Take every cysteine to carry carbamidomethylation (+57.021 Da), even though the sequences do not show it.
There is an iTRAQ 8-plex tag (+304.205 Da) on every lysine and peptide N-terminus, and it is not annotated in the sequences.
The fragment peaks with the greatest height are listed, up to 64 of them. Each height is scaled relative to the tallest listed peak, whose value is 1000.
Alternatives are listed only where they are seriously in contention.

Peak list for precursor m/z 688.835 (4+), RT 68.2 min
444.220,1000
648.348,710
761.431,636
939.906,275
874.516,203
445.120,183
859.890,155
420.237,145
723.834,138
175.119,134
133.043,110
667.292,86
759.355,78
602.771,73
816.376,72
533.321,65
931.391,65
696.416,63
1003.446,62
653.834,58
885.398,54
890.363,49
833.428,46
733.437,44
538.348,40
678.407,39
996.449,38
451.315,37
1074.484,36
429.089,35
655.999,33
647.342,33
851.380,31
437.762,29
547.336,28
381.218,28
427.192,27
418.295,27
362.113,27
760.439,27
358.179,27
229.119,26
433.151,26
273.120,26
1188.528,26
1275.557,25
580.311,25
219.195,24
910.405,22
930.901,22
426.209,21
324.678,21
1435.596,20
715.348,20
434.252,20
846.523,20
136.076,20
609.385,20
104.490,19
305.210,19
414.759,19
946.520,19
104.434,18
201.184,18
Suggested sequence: DIDLICSNALEYNPDRDPGDR
Assignment confidence: very high, 99%
Runners-up: none close
Mods: only the fixed ones
Chemical formula: C108[13C]7H182N33[15N]O42S
Backbone bonds with an ion: 14 of 20
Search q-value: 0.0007
From protein: ATPase family AAA domain-containing protein 2 (Atad2, A0A8I5ZNS1)
Neutral mass: 2751.311 Da
Residues the ladder does not order: Y12-D15, R16-D17, P18-D20
Identified fragments: 175.12 -> y1; 444.22 -> y4; 715.35 -> y6; 358.18 -> y6^2+; 602.77 -> y10^2+; 667.29 -> y11^2+; 723.83 -> y12^2+; 759.36 -> y13^2+; 816.38 -> y14^2+; 859.89 -> y15^2+; 939.91 -> y16^2+; 996.45 -> y17^2+; 420.24 -> b1; 533.32 -> b2; 648.35 -> b3; 761.43 -> b4; 874.52 -> b5; 273.12 -> y2-17; 426.21 -> y4-18; 427.19 -> y4-17; 910.41 -> y8-17; 851.38 -> y15-17^2+; 930.90 -> y16-18^2+; 931.39 -> y16-17^2+; 733.44 -> a4; 846.52 -> a5; 229.12 -> int(ID); 362.11 -> int(CSN); 433.15 -> int(CSNA); 133.04 -> imm(C(cam)); 136.08 -> imm(Y); 305.21 -> tag ion

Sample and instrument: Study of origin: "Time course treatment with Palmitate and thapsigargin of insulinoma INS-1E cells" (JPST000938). Sample origin: Rattus rattus. Experimental condition: material: INS-1E insulinoma cells; strain: INS-1E. The peptides result from digestion with trypsin. Run on LTQ Orbitrap Velos, fragmented with HCD.